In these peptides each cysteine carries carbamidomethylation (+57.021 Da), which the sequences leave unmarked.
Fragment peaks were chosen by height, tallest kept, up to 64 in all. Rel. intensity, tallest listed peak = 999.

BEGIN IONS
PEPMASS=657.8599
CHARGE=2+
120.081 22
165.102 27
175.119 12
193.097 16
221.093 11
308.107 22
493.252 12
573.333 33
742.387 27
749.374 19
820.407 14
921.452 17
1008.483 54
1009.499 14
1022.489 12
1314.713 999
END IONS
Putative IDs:
  GNRVTVDGEIVR (60%)
  something else (40%)
Peak assignments: 175.119 = y1, 573.333 = y5, 742.387 = b7, 1314.713 = prec

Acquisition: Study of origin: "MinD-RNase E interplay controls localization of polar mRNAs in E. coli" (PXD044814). Sample: Escherichia coli. Proteolysis: trypsin. These spectra were measured on Q Exactive Plus. Processing: isotope clusters collapsed and converted to charge 1; other peaks left as measured.